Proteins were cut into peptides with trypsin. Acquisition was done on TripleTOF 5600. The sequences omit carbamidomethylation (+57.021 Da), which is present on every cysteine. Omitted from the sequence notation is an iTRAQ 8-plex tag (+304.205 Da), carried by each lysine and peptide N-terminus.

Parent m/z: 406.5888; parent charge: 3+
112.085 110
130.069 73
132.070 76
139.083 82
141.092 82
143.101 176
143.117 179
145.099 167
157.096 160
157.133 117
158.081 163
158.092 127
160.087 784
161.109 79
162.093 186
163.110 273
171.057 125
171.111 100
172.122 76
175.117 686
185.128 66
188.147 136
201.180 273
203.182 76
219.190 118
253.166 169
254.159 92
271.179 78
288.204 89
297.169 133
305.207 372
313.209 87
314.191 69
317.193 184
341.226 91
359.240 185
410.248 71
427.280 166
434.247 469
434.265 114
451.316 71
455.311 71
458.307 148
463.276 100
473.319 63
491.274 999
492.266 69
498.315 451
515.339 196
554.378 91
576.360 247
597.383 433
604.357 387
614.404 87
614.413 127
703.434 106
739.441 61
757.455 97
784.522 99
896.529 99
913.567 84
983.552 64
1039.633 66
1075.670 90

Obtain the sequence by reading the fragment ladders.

Given a precursor m/z of 406.5888 and a charge of 3+, the neutral mass equals 1216.745 Da.

y ladder (C-terminus first), start = water + proton (19.018):
y1 175.117: +156.099 = R
y(n) 515.339: +340.222 = an unread stretch
y(n) 614.413: +99.074 = V
y(n) 784.522: +170.109 = a gap that fits A + V, or G + L/I (order open)
The whole peptide (MH+) lies 433.23 above the last y ion, matching E with the terminal +304.21

From the N-terminus, the b series, with one proton (1.007) as its origin:
b1 434.247: +433.240 = E with the terminal +304.21
b2 491.274: +57.027 = G
b3 604.357: +113.083 = L/I
b4 703.434: +99.077 = V

So far the sequence reads EGLV{340.222}R, with masses in place of the unread parts. Any L could be I.

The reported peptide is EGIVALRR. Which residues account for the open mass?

340.222 Da is ALR, whose residues add up to 340.222.
The peptide's calculated mass is 1216.756 Da.

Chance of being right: 95%
Ions assigned: 112.085 is imm R-NH3; 143.117 is internal GI-CO; 157.133 is internal AL-CO; 158.092 is y1-NH3; 171.111 is internal GI; 175.117 is y1; 185.128 is internal AL; 313.209 is y2-H2O; 314.191 is y2-NH3; 341.226 is internal ALR; 427.280 is y3-NH3; 434.247 is b1; 463.276 is a2; 491.274 is b2; 498.315 is y4-NH3; 515.339 is y4; 576.360 is a3; 597.383 is y5-NH3; 604.357 is b3; 614.413 is y5; 703.434 is b4; 784.522 is y7